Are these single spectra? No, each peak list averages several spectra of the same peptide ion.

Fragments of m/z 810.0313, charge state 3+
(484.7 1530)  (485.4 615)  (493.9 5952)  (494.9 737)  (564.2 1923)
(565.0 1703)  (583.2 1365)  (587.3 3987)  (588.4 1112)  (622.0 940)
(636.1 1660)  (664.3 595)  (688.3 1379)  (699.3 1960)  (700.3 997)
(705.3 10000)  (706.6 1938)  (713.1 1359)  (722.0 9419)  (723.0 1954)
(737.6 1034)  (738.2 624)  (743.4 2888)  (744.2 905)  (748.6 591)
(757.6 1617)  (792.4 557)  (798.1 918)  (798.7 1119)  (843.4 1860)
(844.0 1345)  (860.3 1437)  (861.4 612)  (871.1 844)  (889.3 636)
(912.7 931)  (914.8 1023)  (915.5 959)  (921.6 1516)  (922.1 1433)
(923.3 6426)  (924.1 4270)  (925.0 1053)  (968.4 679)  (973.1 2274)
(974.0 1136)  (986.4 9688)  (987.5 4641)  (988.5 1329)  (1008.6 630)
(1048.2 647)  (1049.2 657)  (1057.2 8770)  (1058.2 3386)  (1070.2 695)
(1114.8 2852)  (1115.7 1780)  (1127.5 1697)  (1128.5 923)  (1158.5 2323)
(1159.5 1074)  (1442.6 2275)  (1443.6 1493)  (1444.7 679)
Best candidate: LSDPAVC[Carbamidomethyl]GDRQAGDPSNTPAEDR
How sure: almost certain
Close rivals: none
Formula: C96H154N32O40S; Calculated mass: 2427.0721 Da; Backbone bonds with an ion: 15 of 22; Protein match: Syntaphilin (Snph, B5DF41)
Peak labels: 587.3: y5 | 688.3: y6 | 889.3: y8 | 986.4: y9 | 493.9: y9(2+) | 1158.5: y11 | 757.6: y14(2+) | 843.4: y16(2+) | 923.3: y17(2+) | 973.1: y18(2+) | 1008.6: y19(2+) | 1057.2: y20(2+) | 705.3: y20(3+) | 1114.8: y21(2+) | 583.2: b6 | 915.5: b9 | 636.1: b12(2+) | 664.3: b13(2+) | 1442.6: b14 | 722.0: b14(2+) | 871.1: b17(2+) | 921.6: b18(2+) | 1070.2: b21(2+) | 1127.5: b22(2+) | 968.4: y9-18 | 1048.2: y20-18(2+) | 743.4: b7 or y21(3+) | 588.4: y5 13C | 987.5: y9 13C | 1159.5: y11 13C | 1443.6: b14 13C

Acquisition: Taxonomy: Rattus norvegicus. Acquired with CID fragmentation. Fragment m/z values are accurate only to about 0.5.